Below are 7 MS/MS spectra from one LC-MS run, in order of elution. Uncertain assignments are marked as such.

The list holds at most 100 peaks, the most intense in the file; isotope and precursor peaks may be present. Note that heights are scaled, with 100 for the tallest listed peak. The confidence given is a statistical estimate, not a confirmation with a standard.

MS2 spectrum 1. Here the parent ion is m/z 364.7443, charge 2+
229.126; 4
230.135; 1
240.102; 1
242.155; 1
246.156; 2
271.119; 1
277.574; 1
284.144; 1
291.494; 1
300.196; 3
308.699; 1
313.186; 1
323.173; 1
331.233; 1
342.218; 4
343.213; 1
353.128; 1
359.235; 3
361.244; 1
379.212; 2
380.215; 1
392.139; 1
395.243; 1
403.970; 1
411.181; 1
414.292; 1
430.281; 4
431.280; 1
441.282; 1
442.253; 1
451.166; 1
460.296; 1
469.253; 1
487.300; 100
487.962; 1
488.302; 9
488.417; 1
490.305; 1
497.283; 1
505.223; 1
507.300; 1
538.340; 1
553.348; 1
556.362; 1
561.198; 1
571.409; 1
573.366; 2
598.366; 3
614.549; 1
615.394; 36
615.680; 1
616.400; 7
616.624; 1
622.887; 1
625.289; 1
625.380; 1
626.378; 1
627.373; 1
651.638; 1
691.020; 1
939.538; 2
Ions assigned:
m/z 487.30: y5+
m/z 615.39: y6+
m/z 488.30: y5+ isotope
m/z 616.40: y6+ isotope
m/z 229.13: y2-NH3+
m/z 342.22: y3-NH3+
m/z 430.28: y4+
m/z 359.24: y3+
m/z 598.37: y6-NH3+
m/z 246.16: y2+
m/z 431.28: y4+ isotope
m/z 313.19: internal GAIA
Sequences that fit: {"IKGAIAR": "99%"}
Mods: none
Bond coverage: 5 of 6
Taxon: Flavobacterium johnsoniae
Neutral mass: 727.474 Da
Order not fixed by the main ion series: A6-R7

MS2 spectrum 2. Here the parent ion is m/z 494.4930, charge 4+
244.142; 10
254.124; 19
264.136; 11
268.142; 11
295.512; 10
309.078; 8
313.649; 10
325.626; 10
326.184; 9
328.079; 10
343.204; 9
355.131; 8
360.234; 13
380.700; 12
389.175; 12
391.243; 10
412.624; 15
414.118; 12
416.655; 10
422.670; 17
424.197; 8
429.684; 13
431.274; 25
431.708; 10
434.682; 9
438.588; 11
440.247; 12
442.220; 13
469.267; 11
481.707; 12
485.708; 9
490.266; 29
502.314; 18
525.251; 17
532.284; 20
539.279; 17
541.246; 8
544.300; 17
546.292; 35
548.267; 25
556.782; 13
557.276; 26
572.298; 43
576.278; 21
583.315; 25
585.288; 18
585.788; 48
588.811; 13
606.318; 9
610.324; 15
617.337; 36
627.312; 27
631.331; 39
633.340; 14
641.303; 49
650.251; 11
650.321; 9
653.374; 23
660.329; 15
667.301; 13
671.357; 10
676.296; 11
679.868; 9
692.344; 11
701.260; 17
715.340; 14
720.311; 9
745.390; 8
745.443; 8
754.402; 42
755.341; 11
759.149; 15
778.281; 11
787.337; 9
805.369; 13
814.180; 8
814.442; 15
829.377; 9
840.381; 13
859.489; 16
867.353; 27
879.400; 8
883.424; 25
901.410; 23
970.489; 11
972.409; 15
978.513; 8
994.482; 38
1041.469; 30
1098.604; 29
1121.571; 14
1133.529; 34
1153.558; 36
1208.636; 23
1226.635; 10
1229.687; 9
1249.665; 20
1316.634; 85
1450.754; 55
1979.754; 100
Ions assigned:
m/z 1316.63: y12+
m/z 641.30: b6-H2O+
m/z 572.30: b5+
m/z 754.40: y7+
m/z 994.48: y9-NH3+
m/z 617.34: y6+
m/z 546.29: y5+
m/z 431.27: y4+
m/z 548.27: y10-NH3++
m/z 883.42: y8+
m/z 576.28: y11-H2O++
m/z 254.12: b2-NH3+
m/z 585.29: y11++
m/z 544.30: a5+
m/z 715.34: b13++
m/z 442.22: y8++
m/z 360.23: y3+
m/z 556.78: y10++
m/z 650.32: y12-NH3++
m/z 343.20: y3-NH3+
Sequences that fit: {"NRPFGSFGTQEHADAGRK": "99%"}
Mods: none
Bond coverage: 10 of 17
Taxon: Flavobacterium johnsoniae
Neutral mass: 1973.943 Da
Order not fixed by the main ion series: N1-G5, T9-Q10, G16-K18

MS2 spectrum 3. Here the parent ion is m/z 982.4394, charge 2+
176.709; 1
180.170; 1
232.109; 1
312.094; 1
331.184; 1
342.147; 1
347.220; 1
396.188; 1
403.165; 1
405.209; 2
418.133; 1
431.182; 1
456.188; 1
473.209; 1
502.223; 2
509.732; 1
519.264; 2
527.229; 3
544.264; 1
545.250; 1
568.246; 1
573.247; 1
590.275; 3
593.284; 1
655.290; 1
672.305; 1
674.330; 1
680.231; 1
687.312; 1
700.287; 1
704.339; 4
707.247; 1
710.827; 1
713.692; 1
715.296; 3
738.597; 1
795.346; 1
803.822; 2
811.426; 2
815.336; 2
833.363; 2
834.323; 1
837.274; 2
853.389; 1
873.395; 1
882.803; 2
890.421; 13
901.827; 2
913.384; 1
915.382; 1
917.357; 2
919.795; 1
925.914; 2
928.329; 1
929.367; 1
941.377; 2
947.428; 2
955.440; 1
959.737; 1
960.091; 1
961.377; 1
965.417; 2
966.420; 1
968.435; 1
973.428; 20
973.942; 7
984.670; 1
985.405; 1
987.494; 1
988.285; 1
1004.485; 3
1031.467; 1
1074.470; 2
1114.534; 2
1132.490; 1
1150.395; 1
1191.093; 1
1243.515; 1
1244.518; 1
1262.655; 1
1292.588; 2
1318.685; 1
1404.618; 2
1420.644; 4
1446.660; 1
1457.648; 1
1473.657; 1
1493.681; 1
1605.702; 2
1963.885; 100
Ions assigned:
m/z 1963.89: prec+
m/z 973.43: prec-H2O++
m/z 890.42: y7+
m/z 973.94: prec-NH3++
m/z 1420.64: y11+
m/z 704.34: y6+
m/z 527.23: b5-NH3+
m/z 519.26: y4+
m/z 815.34: b7-NH3+
m/z 1074.47: b9+
m/z 1292.59: y10+
m/z 1114.53: y9-H2O+
m/z 1605.70: y13+
m/z 502.22: y4-NH3+
m/z 405.21: y3+
m/z 1243.52: b10-NH3+
m/z 655.29: b6-NH3+
m/z 403.17: internal C[Carbamidomethyl]EI
m/z 342.15: b3-NH3+
m/z 961.38: b8+
m/z 473.21: b4+
m/z 710.83: y11++
m/z 232.11: a2+
m/z 672.31: b6+
m/z 544.26: b5+
m/z 687.31: y6-NH3+
m/z 331.18: a3+
m/z 1473.66: y12-H2O+
m/z 1244.52: b10-NH3+ isotope
m/z 456.19: b4-NH3+
m/z 873.40: y7-NH3+
Sequences that fit: {"QMVNAQC[Carbamidomethyl]EIWNANETR": "99%"}
Mods: carbamidomethylation on C7
Bond coverage: 9 of 15
Taxon: Flavobacterium johnsoniae
Neutral mass: 1962.864 Da
Order not fixed by the main ion series: Q1-V3, C7-E8, N11-A12, E14-R16

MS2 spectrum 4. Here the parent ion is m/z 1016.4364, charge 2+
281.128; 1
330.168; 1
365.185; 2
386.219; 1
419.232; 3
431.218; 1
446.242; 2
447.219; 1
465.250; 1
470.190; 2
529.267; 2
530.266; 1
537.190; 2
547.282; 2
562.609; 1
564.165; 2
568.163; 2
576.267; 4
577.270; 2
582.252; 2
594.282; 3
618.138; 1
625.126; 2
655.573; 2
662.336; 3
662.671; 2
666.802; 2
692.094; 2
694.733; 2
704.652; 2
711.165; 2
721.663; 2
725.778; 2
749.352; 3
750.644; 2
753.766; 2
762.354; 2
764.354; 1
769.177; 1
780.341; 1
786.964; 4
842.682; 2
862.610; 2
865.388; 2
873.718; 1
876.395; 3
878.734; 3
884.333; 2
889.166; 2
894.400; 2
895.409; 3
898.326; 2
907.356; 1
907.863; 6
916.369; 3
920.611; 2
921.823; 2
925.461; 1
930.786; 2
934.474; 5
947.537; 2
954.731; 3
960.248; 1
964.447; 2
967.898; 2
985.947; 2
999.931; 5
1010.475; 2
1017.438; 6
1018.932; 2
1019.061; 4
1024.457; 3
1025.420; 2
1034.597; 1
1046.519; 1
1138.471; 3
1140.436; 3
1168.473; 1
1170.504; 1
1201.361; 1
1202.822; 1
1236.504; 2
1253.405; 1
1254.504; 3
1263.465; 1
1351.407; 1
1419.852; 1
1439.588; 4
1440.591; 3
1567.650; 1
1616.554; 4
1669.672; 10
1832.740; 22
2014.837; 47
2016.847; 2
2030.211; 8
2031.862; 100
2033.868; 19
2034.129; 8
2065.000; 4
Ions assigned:
m/z 2031.86: prec+
m/z 907.86: y14-NH3++
m/z 576.27: b5-H2O+
m/z 876.40: b7-H2O+
m/z 594.28: b5+
m/z 1138.47: y9+
m/z 916.37: y14++
m/z 749.35: y6+
m/z 662.34: y5+
m/z 762.35: b6-H2O+
m/z 577.27: b5-H2O+ isotope
m/z 894.40: b7+
m/z 1168.47: b9+
m/z 780.34: b6+
m/z 907.36: y14-H2O++
m/z 447.22: b4-H2O+
m/z 1567.65: y12+
Sequences that fit: {"TVYTEWNNC[Carbamidomethyl]DSDQMIR": "90%"}
Mods: carbamidomethylation on C9
Bond coverage: 8 of 15
Taxon: Flavobacterium johnsoniae
Neutral mass: 2030.858 Da
Order not fixed by the main ion series: T1-V2, Y3-T4, N8-C9, D12-R16

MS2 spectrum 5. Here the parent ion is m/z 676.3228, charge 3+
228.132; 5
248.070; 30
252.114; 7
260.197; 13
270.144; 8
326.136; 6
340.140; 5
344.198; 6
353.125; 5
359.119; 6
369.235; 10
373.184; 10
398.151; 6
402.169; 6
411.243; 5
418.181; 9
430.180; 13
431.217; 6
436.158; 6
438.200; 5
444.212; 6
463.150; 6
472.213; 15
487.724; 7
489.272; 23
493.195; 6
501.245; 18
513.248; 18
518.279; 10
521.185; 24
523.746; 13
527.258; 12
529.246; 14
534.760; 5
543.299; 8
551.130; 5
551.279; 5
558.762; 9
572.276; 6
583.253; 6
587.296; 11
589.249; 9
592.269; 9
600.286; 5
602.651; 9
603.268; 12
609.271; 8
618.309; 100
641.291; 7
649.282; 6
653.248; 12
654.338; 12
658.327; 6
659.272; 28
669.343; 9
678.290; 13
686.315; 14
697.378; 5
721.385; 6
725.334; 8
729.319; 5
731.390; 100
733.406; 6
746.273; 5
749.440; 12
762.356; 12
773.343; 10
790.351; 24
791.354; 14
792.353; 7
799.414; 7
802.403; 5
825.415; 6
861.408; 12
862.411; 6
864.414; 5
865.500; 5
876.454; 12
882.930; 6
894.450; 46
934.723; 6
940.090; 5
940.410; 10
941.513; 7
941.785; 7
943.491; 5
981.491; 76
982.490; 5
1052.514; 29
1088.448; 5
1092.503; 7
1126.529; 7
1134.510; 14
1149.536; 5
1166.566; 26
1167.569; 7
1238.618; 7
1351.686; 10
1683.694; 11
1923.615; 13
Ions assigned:
m/z 731.39: y6+
m/z 618.31: y5+
m/z 981.49: y8+
m/z 894.45: y7+
m/z 248.07: b2+
m/z 1052.51: y9+
m/z 659.27: b6-H2O+
m/z 1166.57: y10+
m/z 521.19: b4+
m/z 790.35: b7+
m/z 489.27: y4+
m/z 791.35: b7+ isotope
m/z 260.20: y2+
m/z 876.45: y7-H2O+
m/z 861.41: b8+
m/z 1167.57: y10+ isotope
m/z 792.35: b7+ 2nd isotope
m/z 862.41: b8+ isotope
m/z 359.12: internal END
m/z 982.49: y8+ isotope
m/z 1149.54: y10-NH3+
Sequences that fit: {"SC[Carbamidomethyl]LC[Carbamidomethyl]VGLANASYLENDIK": "99%"}
Mods: carbamidomethylation on C2 and carbamidomethylation on C4
Bond coverage: 11 of 17
Taxon: Flavobacterium johnsoniae
Neutral mass: 2025.947 Da
Order not fixed by the main ion series: S1-C2, L3-C4, V5-L7, N15-D16, I17-K18

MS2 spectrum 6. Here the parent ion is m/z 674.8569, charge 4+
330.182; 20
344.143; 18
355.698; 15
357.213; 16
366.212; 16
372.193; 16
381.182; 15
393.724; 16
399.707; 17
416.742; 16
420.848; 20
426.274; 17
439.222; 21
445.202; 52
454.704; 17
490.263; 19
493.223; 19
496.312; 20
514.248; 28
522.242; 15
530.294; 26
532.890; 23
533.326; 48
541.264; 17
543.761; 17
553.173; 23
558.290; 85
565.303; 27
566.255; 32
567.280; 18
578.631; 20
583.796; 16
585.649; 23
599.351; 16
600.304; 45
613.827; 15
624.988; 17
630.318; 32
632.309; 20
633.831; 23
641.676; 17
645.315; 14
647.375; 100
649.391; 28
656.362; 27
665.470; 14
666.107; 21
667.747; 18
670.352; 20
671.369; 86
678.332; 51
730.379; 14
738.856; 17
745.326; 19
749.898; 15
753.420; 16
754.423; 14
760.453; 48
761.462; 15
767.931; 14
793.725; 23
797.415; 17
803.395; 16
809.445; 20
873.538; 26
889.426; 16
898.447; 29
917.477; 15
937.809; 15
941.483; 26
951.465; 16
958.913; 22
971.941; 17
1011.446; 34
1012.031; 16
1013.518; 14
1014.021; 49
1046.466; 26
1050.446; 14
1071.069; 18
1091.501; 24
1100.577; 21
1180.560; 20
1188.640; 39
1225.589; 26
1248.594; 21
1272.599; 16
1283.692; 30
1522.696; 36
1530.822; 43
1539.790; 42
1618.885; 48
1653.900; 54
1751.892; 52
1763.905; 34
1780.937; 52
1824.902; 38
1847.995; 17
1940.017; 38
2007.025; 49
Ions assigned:
m/z 647.38: y6+
m/z 671.37: b6+
m/z 558.29: b5+
m/z 1780.94: y16+
m/z 445.20: b4+
m/z 760.45: y7+
m/z 533.33: y5+
m/z 1530.82: y14+
m/z 1763.91: y16-NH3+
m/z 898.45: b9-H2O+
m/z 530.29: a5+
m/z 941.48: y17++
m/z 873.54: y8+
m/z 809.45: y15++
m/z 670.35: prec-H2O++++
m/z 330.18: b3+
m/z 344.14: internal IDD
m/z 399.71: b8-NH3++
m/z 541.26: b5-NH3+
m/z 797.42: b15++
m/z 357.21: internal KDL
m/z 583.80: b11++
m/z 761.46: y7+ isotope
m/z 1013.52: y19++
Sequences that fit: {"SNKDLISGTYSDAKIDDILNSVLSK": "99%"}
Mods: none
Bond coverage: 13 of 24
Taxon: Flavobacterium johnsoniae
Neutral mass: 2695.398 Da
Order not fixed by the main ion series: S1-K3, S7-G8, D12-I15, S21-K25

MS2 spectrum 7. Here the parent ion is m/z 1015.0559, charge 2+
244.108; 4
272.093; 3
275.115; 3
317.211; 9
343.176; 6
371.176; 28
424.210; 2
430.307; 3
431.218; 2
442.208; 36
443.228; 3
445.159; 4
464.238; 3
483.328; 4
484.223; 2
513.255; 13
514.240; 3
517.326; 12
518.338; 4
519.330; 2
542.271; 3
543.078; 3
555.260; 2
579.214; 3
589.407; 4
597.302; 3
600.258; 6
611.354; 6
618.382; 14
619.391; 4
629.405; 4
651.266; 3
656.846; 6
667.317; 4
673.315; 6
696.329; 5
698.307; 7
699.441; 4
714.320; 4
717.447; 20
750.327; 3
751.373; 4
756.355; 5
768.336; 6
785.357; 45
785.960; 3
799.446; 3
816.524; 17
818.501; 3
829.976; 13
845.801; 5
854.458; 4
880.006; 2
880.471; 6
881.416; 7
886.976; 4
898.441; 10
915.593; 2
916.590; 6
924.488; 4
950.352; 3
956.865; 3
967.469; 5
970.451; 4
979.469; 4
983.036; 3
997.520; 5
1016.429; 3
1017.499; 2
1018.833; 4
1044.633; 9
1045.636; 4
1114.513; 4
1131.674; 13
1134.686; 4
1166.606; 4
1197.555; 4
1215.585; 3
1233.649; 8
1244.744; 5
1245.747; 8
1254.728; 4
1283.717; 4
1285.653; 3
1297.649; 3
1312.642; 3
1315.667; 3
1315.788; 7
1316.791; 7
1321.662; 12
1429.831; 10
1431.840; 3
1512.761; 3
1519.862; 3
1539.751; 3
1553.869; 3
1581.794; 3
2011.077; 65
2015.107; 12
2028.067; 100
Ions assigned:
m/z 785.36: b7+
m/z 1131.67: y10+
m/z 898.44: b8+
m/z 1044.63: y9+
m/z 1245.75: y11+ isotope
m/z 881.42: b8-NH3+
m/z 768.34: b7-NH3+
m/z 1244.74: y11+
m/z 967.47: b9-H2O+
m/z 1045.64: y9+ isotope
m/z 799.45: y14-NH3++
m/z 1539.75: b14-H2O+
Sequences that fit: {"DGELLEQLSKNSRSIIVK": "60%"}
Neutral mass: 2028.097 Da

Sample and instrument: Taxon: Flavobacterium johnsoniae. Digestion of the proteins employed trypsin. Acquisition instrument: timsTOF Pro.